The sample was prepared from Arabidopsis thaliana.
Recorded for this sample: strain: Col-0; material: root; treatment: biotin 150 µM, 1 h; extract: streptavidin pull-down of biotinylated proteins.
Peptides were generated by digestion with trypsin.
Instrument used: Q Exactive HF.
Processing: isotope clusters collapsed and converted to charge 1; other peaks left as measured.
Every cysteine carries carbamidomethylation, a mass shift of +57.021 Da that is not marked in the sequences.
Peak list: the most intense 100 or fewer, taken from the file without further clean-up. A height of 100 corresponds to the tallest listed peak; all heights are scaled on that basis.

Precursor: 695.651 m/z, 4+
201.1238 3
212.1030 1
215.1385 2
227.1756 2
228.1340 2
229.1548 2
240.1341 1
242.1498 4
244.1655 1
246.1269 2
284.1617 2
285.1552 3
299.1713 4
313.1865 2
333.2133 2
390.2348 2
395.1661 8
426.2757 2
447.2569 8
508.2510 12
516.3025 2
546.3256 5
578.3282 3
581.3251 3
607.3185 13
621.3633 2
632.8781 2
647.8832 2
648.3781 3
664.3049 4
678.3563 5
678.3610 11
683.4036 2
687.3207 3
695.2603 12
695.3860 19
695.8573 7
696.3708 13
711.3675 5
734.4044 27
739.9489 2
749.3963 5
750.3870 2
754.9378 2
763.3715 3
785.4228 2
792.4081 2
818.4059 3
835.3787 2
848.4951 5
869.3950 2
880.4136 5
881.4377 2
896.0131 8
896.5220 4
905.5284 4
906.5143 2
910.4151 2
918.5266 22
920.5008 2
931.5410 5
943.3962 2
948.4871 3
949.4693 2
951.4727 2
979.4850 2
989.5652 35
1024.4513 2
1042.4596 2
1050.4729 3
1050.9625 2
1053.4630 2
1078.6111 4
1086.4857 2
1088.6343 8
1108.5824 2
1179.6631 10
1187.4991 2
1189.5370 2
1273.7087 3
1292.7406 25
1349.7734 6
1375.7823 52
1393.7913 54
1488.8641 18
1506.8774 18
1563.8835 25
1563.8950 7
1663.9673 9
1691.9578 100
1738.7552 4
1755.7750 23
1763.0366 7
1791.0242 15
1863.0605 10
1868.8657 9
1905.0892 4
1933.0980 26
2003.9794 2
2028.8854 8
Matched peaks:
333.21,y3 +SVK
390.23,y4 +G
447.26,y5 +G
546.33,y6 +V
734.40,y8 +ST
918.53,y10 +AI
989.57,y11 +A
1088.63,y12 +V
1273.71,y14 +GQ
1078.61,b10
1179.66,b11 +T
1292.74,b12 +L
1393.79,b13 +T
1506.88,b14 +I
1563.90,b15 +G
1691.96,b16 +Q
1791.02,b17 +V
896.01,b17^2+
931.54,b18^2+ +A
621.36,b18^3+
1933.10,b19 +A
229.15,y2-NH3
581.33,b11-H2O^2+
1375.78,b13-H2O
1488.86,b14-H2O
1663.97,a16
1763.04,a17
201.12,int(IS)
215.14,int(TL)
228.13,int(NL)
242.15,int(VAA)
285.16,int(NLG)
299.17,int(IGQ)
313.19,int(VVN)
896.52,b17^2+ isotope
Matches: {"RRPVVNLGGETLTIGQVAAISTVGGSVK": "99%"}
Elemental formula: C120H211N37O38
Matched intensity: 62%
Peptide ends: one end was not made by the enzyme